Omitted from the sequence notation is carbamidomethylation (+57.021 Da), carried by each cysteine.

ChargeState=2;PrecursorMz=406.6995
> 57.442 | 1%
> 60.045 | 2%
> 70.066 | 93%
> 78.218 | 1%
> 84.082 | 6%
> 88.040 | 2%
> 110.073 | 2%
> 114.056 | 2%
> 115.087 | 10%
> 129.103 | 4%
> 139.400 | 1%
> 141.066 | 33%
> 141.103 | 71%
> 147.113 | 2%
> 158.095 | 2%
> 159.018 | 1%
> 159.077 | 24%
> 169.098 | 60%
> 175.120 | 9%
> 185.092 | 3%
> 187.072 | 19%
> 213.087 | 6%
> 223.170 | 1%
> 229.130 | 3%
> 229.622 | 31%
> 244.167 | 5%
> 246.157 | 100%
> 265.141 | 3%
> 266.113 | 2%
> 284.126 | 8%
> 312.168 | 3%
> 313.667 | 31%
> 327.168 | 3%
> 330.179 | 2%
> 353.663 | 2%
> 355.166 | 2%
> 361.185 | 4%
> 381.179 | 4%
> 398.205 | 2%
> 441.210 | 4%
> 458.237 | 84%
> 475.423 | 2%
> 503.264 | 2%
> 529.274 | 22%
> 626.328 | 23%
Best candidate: ADPAPDAR (0.99)
Modified residues: none | Intensity explained: 88% | Bond coverage: 6 of 7 | Measured neutral mass: 811.384 Da | Order taken from the database: A1-D2
Identified fragments: 70.066 -> Imm-P, 88.040 -> Imm-D, 141.103 -> int PA-CO, 158.095 -> y1-NH3, 159.077 -> a2, 169.098 -> int PA, 175.120 -> y1, 185.092 -> int DP-CO, 187.072 -> b2, 213.087 -> int DP, 229.130 -> y2-NH3, 229.622 -> y4++, 246.157 -> y2, 265.141 -> y5++, 266.113 -> b3-H2O, 284.126 -> b3, 313.667 -> y6++, 327.168 -> a4, 355.166 -> b4, 361.185 -> y3, 381.179 -> int DPAP, 441.210 -> y4-NH3, 458.237 -> y4, 529.274 -> y5, 626.328 -> y6

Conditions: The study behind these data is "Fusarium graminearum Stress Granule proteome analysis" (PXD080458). The sample was prepared from Fusarium graminearum. Protease: trypsin. Acquired on Q Exactive.